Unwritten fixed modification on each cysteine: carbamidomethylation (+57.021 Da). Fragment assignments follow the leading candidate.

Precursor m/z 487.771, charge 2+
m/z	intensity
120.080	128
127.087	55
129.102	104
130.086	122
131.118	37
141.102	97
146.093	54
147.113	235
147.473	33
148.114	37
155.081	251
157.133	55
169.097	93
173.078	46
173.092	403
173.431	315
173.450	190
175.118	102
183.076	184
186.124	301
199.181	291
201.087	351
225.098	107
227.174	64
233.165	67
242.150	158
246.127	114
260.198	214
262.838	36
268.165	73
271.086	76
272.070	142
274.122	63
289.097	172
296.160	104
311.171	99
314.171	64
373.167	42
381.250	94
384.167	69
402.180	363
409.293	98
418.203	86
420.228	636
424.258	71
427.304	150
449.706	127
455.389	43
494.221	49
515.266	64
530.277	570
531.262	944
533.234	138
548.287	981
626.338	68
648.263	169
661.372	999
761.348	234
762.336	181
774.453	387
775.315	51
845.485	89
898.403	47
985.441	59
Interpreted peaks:
661.372 y5
548.287 y4
531.262 y4-NH3
420.228 y3
530.277 y4-H2O
173.092 a2
774.453 y6
402.180 internal IQC
201.087 b2
199.181 internal LI-CO
147.113 y1
260.198 y2
183.076 b2-H2O
289.097 internal QC
242.150 internal IQ
130.086 y1-NH3
246.127 internal CL-CO
129.102 y1-H2O
296.160 b3-H2O
845.485 y7
227.174 internal LI
314.171 b3
515.266 internal LIQC
274.122 internal CL
Rank 1: EALIQCLK, near certain, 99%
Modified residues: only the fixed ones | Chemical formula: C42H75N11O13S | Explained intensity: 65% | Cleavages seen: 7 of 7 | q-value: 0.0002 | From protein: CDK5 regulatory subunit-associated protein 2 (Cdk5rap2, Q8K389) | Protein's organism: Mus musculus | Measured neutral mass: 973.527 Da

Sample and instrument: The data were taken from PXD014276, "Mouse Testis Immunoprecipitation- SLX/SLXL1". Species: Mus musculus. Recorded for this sample: material: testis lysate; treatment: SLX/SLXL1 antibody immunoprecipitation. The proteins underwent trypsin digestion. Peptides were fragmented with HCD.